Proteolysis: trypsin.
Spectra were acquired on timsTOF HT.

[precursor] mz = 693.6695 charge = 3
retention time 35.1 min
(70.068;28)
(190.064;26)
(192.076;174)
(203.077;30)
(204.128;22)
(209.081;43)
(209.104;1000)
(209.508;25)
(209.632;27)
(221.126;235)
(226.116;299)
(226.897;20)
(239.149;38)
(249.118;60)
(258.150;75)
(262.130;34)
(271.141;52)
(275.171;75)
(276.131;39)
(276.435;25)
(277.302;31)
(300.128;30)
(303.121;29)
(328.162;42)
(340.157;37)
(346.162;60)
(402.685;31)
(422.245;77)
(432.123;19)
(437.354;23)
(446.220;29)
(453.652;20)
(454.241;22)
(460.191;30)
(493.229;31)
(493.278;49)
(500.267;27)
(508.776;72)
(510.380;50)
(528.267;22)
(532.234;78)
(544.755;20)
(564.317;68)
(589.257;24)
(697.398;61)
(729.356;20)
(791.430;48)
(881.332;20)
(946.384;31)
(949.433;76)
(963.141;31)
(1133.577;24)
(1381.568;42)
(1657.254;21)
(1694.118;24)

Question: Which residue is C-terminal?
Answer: Lysine, symbol K.

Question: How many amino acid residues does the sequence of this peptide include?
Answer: 18 residues.

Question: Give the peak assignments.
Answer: {"y2 +QK": 275.17, "y3 +F": 422.25, "y4 +A": 493.28, "y5 +A": 564.32, "y7 +VQ": 791.43, "y9++ +PQ": 508.78, "b2 +AH": 209.10, "b3 +H": 346.16, "b4 +F": 493.23, "b9++": 532.23, "y9-NH3++": 500.27, "internal QAA": 271.14, "immonium P": 70.07}

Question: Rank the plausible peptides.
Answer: AHHFGHDFNPQVQAAFQK [very strong, 99%]

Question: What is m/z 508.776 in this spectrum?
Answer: Ion y9++ is the peak at m/z 508.776: the last 9 residues (PQVQAAFQK), charge 2+.

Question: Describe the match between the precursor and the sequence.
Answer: The error is -0.2 ppm, given a calculated m/z of 693.6696.

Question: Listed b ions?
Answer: b2, b3, b4 and b9.